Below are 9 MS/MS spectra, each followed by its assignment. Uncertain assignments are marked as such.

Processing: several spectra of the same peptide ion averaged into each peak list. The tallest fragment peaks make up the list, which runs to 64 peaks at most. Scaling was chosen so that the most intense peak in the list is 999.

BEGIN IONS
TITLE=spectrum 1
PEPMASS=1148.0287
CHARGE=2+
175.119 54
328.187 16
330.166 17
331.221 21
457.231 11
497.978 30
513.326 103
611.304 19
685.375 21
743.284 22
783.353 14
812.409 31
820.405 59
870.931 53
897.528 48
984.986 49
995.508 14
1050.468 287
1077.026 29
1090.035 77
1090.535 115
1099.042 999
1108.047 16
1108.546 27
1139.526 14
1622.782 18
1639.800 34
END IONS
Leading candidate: VEVETPEENTGDVIGDLS(+79.97)RR (90%)
Calculated mass: 2294.0427 Da
Bond coverage: 7 of 19
Taxon: Escherichia coli
Annotation:
175.119	y(1)
331.221	y(2)
611.304	y(4)
783.353	y(6)
995.508	y(8)
328.187	b(3)
457.231	b(4)
513.326	y(4)-H3PO4
685.375	y(6)-H3PO4
897.528	y(8)-H3PO4
1639.800	y(15)-H3PO4
820.405	y(15)-H3PO4 2+
870.931	y(16)-H3PO4 2+
984.986	y(18)-H3PO4 2+
1099.042	precursor-H3PO4 2+
1139.526	precursor-NH3 2+
330.166	int. VET

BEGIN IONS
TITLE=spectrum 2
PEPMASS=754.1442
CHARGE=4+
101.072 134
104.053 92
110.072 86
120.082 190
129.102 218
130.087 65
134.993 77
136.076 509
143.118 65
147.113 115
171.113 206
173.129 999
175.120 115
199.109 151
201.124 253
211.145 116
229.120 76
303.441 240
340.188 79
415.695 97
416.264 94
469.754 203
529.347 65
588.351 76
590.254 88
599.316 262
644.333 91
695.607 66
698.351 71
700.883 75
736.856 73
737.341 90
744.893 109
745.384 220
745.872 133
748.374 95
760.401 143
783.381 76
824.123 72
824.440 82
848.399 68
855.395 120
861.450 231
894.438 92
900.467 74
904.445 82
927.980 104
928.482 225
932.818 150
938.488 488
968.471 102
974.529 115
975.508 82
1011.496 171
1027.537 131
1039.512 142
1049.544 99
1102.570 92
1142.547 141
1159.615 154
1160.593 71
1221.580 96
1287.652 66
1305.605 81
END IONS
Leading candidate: TVNNDTLTIREGDALLQGGALTGN(+0.98)GRVEK (90%)
Calculated mass: 3012.5476 Da
Bond coverage: 12 of 28
Annotation:
147.113	y(1)
588.351	y(5)
760.401	y(7)
861.450	y(8)
974.529	y(9)
1102.570	y(11)
1159.615	y(12)
1287.652	y(13)
644.333	y(13) 2+
700.883	y(14) 2+
824.123	y(24) 3+
900.467	y(26) 3+
938.488	y(27) 3+
201.124	b(2)
927.980	b(17) 2+
129.102	y(1)-H2O
130.087	y(1)-NH3
1027.537	y(10)-H2O
1142.547	y(12)-NH3
1011.496	b(20)-H2O 2+
173.129	a(2)
101.072	imm(Q)
928.482	b(17) 2+ isotope

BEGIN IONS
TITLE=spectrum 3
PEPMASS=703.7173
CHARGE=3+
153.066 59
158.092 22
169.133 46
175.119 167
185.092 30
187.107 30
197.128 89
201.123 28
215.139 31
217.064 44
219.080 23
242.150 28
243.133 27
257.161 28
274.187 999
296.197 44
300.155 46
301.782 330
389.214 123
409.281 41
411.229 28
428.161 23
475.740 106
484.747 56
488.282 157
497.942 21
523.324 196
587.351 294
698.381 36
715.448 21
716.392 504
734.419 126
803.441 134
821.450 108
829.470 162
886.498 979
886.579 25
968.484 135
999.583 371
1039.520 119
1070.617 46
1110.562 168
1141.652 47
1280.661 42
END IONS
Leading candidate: VPVINPNSM(+15.99)AALGIEVVDVR (98%)
Calculated mass: 2108.1300 Da
Bond coverage: 17 of 19
Taxon: Escherichia coli
Annotation:
175.119	y(1)
274.187	y(2)
389.214	y(3)
488.282	y(4)
587.351	y(5)
716.392	y(6)
829.470	y(7)
886.498	y(8)
999.583	y(9)
1070.617	y(10)
1141.652	y(11)
197.128	b(2)
296.197	b(3)
409.281	b(4)
523.324	b(5)
734.419	b(7)
821.450	b(8)
968.484	b(9)
1039.520	b(10)
1110.562	b(11)
1280.661	b(13)
158.092	y(1)-NH3
257.161	y(2)-NH3
698.381	y(6)-H2O
803.441	b(8)-H2O
169.133	a(2)
215.139	int. IE-CO
219.080	int. M(+15.99)A
242.150	int. ALG
243.133	int. IE
300.155	int. GIE

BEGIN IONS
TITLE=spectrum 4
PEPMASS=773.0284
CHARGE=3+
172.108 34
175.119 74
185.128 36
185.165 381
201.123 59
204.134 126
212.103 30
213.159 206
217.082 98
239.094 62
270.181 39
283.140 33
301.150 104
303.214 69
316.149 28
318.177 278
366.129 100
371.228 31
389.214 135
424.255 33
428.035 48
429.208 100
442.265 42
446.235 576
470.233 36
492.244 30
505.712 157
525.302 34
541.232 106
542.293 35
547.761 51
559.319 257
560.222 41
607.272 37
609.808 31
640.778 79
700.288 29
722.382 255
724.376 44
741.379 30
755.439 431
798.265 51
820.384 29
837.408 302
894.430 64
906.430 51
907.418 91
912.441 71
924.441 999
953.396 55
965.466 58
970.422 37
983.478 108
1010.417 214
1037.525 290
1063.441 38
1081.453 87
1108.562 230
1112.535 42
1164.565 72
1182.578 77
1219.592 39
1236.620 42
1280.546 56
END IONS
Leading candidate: VIGTATS(+79.97)ENGAQAISDYLGANGK (55%); alternatively VIGTAT(+79.97)SENGAQAISDYLGANGK (40%)
The fragments leave the site open.
Taxon: Escherichia coli
Annotation (first sequence):
204.134	y(2)
318.177	y(3)
389.214	y(4)
446.235	y(5)
559.319	y(6)
722.382	y(7)
837.408	y(8)
924.441	y(9)
1037.525	y(10)
1108.562	y(11)
1236.620	y(12)
213.159	b(2)
270.181	b(3)
371.228	b(4)
442.265	b(5)
953.396	b(9)
1010.417	b(10)
1081.453	b(11)
1280.546	b(13)
301.150	y(3)-NH3
429.208	y(5)-NH3
542.293	y(6)-NH3
820.384	y(8)-NH3
906.430	y(9)-H2O
907.418	y(9)-NH3
1219.592	y(12)-NH3
609.808	y(12)-H2O 2+
424.255	b(5)-H2O
525.302	b(6)-H2O
741.379	b(8)-H3PO4
912.441	b(10)-H3PO4
983.478	b(11)-H3PO4
1063.441	b(11)-H2O
1182.578	b(13)-H3PO4
185.165	a(2)
185.128	int. AI
201.123	int. IS
316.149	int. ISD
366.129	int. SDY

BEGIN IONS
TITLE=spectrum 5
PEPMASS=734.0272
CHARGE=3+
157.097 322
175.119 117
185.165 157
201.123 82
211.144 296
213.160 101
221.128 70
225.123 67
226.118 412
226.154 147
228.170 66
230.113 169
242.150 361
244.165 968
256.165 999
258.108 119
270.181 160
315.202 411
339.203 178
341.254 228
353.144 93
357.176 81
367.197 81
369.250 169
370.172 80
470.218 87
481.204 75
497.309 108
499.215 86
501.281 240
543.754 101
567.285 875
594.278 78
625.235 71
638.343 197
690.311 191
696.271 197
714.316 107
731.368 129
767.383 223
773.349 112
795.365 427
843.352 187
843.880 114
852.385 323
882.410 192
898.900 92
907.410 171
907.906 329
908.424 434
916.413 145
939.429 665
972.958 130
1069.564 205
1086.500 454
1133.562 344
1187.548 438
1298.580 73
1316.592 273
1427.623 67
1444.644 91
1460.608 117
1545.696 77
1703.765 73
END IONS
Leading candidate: VGVLQGTTQETFGN(+0.98)EHWAPK (99%)
Calculated mass: 2199.0596 Da
Bond coverage: 16 of 19
Taxon: Escherichia coli
Annotation:
244.165	y(2)
315.202	y(3)
501.281	y(4)
638.343	y(5)
767.383	y(6)
882.410	y(7)
939.429	y(8)
470.218	y(8) 2+
1086.500	y(9)
543.754	y(9) 2+
1187.548	y(10)
594.278	y(10) 2+
1316.592	y(11)
1444.644	y(12)
1545.696	y(13)
773.349	y(13) 2+
1703.765	y(15)
852.385	y(15) 2+
916.413	y(16) 2+
972.958	y(17) 2+
157.097	b(2)
256.165	b(3)
369.250	b(4)
497.309	b(5)
226.154	y(2)-H2O
1298.580	y(11)-H2O
1427.623	y(12)-NH3
714.316	y(12)-NH3 2+
843.880	y(15)-NH3 2+
907.410	y(16)-H2O 2+
907.906	y(16)-NH3 2+
228.170	a(3)
341.254	a(4)
185.165	int. VL-CO
213.160	int. VL
230.113	int. TQ
242.150	int. LQ
258.108	int. QE
270.181	int. GVL

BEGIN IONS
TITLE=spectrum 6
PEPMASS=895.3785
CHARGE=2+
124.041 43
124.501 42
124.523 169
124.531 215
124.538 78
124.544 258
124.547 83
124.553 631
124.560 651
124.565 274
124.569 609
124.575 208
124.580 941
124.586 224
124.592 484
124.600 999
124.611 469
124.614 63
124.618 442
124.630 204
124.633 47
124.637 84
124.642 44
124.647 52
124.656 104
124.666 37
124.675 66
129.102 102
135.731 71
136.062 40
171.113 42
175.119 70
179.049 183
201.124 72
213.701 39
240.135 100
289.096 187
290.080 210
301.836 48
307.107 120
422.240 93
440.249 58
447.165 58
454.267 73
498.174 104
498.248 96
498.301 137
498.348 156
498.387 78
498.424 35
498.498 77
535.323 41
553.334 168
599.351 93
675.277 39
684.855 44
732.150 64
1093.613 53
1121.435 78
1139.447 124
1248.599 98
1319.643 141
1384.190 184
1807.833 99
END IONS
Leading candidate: VASIS(+79.97)LPTSC(+57.02)ASAGTQC(+57.02) (65%); alternatively VAS(+79.97)ISLPTSC(+57.02)ASAGTQC(+57.02) (15%); alternatively anything else (20%)
The fragments leave the site open.
Annotation (first sequence):
179.049	y(1)
307.107	y(2)
1139.447	y(11)
171.113	b(2)
289.096	y(2)-H2O
290.080	y(2)-NH3
447.165	y(4)-H2O
1121.435	y(11)-H2O
240.135	b(3)-H2O
440.249	b(5)-H3PO4
553.334	b(6)-H3PO4

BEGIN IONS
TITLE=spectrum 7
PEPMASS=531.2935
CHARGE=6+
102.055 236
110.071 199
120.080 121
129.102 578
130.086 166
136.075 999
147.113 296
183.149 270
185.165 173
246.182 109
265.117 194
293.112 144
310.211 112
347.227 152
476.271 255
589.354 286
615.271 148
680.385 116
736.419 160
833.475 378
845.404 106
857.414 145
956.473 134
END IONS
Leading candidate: VLRDDDNKPLVYEPGLHFKIPFIETVK (90%)
Calculated mass: 3181.7176 Da
Bond coverage: 8 of 26
Taxon: Escherichia coli
Annotation:
147.113	y(1)
246.182	y(2)
347.227	y(3)
476.271	y(4)
589.354	y(5)
736.419	y(6)
833.475	y(7)
956.473	b(8)
129.102	y(1)-H2O
130.086	y(1)-NH3
185.165	a(2)
265.117	int. YE-CO
293.112	int. YE
310.211	int. PLV
680.385	int. PGLHFK
102.055	imm(E)
110.071	imm(H)
120.080	imm(F)
136.075	imm(Y)

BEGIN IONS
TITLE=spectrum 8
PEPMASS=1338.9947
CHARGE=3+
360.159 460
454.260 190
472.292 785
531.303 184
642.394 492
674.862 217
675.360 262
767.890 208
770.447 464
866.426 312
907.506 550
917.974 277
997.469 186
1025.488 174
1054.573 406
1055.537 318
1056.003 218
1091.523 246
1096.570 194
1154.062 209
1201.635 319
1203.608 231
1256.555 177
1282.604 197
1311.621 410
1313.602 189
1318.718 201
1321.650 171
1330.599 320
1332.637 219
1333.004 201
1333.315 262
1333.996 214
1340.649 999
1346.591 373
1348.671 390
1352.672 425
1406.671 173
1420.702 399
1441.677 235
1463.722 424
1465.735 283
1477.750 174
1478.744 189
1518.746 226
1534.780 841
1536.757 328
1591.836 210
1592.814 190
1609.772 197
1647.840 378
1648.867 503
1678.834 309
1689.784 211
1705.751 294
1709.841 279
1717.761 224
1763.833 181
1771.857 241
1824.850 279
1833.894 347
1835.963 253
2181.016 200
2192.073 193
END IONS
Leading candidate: VEMLSTGDEVLHGQIVDTN(+0.98)AAWLADFFFHQGLPLSR (99%)
Calculated mass: 4013.9622 Da
Bond coverage: 20 of 35
Taxon: Escherichia coli
Annotation:
472.292	y(4)
642.394	y(6)
770.447	y(7)
907.506	y(8)
454.260	y(8) 2+
1054.573	y(9)
1201.635	y(10)
674.862	y(11) 2+
1463.722	y(12)
1534.780	y(13)
767.890	y(13) 2+
1647.840	y(14)
1833.894	y(15)
2192.073	y(19)
1096.570	y(19) 2+
1154.062	y(20) 2+
1203.608	y(21) 2+
1352.672	y(24) 2+
1477.750	y(26) 2+
1591.836	y(28) 2+
1771.857	y(32) 2+
360.159	b(3)
1311.621	b(12)
1609.772	b(15)
1056.003	b(20) 2+
1091.523	b(21) 2+
1518.746	y(27)-NH3 2+
1763.833	b(32)-NH3 2+
1333.004	precursor-H2O 3+
1333.315	precursor-NH3 3+
675.360	y(11) 2+ isotope
1648.867	y(14) isotope

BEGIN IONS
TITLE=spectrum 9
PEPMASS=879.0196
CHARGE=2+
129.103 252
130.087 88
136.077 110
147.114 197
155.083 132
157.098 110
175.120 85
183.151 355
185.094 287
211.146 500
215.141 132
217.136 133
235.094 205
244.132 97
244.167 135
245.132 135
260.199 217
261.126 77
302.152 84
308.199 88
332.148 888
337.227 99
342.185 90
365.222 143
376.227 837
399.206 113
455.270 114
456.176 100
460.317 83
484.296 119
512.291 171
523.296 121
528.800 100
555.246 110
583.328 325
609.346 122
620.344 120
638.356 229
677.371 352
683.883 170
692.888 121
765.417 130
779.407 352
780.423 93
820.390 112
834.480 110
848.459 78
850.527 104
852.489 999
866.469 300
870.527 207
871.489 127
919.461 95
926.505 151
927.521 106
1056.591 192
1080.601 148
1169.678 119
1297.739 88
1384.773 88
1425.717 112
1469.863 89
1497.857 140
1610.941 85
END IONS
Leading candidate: VGSRFPLLGELQSILK (99%)
Calculated mass: 1756.0247 Da
Bond coverage: 9 of 15
Taxon: Escherichia coli
Annotation:
147.114	y(1)
260.199	y(2)
460.317	y(4)
157.098	b(2)
244.132	b(3)
870.527	b(8)
1056.591	b(10)
528.800	b(10) 2+
1169.678	b(11)
1297.739	b(12)
1384.773	b(13)
692.888	b(13) 2+
1497.857	b(14)
1610.941	b(15)
130.087	y(1)-NH3
455.270	b(9)-H2O 2+
683.883	b(13)-H2O 2+
129.103	a(2)
1469.863	a(14)

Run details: Species: Escherichia coli. The experiment used HCD for fragmentation.